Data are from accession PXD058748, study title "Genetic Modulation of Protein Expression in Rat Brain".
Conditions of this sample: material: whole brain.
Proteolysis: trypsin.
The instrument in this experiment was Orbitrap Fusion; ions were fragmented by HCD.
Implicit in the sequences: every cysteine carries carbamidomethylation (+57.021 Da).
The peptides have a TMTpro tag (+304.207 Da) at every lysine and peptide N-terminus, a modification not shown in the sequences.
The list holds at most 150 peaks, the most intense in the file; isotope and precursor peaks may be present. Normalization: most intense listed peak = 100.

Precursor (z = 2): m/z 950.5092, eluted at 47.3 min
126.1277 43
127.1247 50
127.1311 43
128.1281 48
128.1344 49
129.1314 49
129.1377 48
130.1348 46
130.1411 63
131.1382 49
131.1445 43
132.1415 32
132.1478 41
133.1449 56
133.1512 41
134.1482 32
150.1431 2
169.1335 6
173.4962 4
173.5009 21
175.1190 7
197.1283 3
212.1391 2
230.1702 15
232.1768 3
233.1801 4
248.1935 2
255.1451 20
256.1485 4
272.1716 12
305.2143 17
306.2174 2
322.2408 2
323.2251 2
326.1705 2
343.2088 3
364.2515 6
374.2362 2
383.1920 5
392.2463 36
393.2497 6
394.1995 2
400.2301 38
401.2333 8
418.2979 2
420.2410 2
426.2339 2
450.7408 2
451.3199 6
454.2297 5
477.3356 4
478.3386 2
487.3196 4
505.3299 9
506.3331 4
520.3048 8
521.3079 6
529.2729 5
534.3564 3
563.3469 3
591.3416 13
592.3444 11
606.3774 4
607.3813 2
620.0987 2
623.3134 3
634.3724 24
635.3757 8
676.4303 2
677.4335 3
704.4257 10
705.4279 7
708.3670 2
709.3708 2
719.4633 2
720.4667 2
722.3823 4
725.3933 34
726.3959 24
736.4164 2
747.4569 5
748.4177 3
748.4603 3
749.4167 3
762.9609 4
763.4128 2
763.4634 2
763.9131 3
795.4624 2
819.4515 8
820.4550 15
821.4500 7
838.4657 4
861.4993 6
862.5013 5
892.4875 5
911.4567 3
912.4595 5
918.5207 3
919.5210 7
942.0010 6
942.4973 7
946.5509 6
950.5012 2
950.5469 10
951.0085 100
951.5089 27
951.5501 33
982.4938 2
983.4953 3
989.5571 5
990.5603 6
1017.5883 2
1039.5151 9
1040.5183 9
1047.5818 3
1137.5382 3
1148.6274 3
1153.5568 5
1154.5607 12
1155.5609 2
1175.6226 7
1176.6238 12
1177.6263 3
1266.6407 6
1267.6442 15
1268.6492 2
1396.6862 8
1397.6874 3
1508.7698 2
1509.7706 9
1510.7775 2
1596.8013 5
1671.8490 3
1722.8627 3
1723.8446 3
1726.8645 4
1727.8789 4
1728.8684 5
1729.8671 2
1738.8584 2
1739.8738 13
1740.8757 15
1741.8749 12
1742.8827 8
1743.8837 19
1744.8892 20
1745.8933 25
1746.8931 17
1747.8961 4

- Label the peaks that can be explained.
  175.1190 (y1 +R), 272.1716 (y2 +P), 343.2088 (y3 +A), 400.2301 (y4 +G), 529.2729 (y5 +E), 725.3933 (y7 +PV), 911.4567 (y9 +GE), 982.4938 (y10 +A), 1039.5151 (y11 +G), 1153.5568 (y12 +N), 1266.6407 (y13 +L), 1508.7698 (y15 +LE), 392.2463 (b1 +S), 505.3299 (b2 +L), 634.3724 (b3 +E), 747.4569 (b4 +L), 861.4993 (b5 +N), 918.5207 (b6 +G), 989.5571 (b7 +A), 1175.6226 (b9 +GE), 255.1451 (y2-NH3), 708.3670 (y7-NH3), 487.3196 (b2-H2O), 364.2515 (a1), 477.3356 (a2), 606.3774 (a3), 719.4633 (a4), 942.0010 (precursor-NH3++), 950.5012 (precursor++), 326.1705 (int. EPV), 383.1920 (int. GEPV), 454.2297 (int. PVEGA), 305.2143 (whole tag), 126.1277 (reporter ion), 127.1247 (reporter ion), 127.1311 (reporter ion), 128.1281 (reporter ion), 128.1344 (reporter ion), 129.1314 (reporter ion), 129.1377 (reporter ion), 130.1348 (reporter ion), 130.1411 (reporter ion), 131.1382 (reporter ion), 131.1445 (reporter ion), 132.1415 (reporter ion), 132.1478 (reporter ion), 133.1449 (reporter ion), 133.1512 (reporter ion), 134.1482 (reporter ion), 256.1485 (y2-NH3 M+1), 306.2174 (whole tag M+1), 393.2497 (b1 M+1), 401.2333 (y4 M+1), 478.3386 (a2 M+1), 506.3331 (b2 M+1), 607.3813 (a3 M+1), 635.3757 (b3 M+1), 709.3708 (y7-NH3 M+1), 720.4667 (a4 M+1), 726.3959 (y7 M+1), 748.4603 (b4 M+1), 862.5013 (b5 M+1), 942.4973 (precursor-NH3++ M+1), 983.4953 (y10 M+1), 990.5603 (b7 M+1), 1040.5183 (y11 M+1)

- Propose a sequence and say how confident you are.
  SLELNGAGEPVEGAPR
Probability: 0.99
Next best: nothing close

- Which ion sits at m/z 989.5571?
  The peak at m/z 989.5571 belongs to b7, i.e. the first 7 residues (SLELNGA), charge 1+.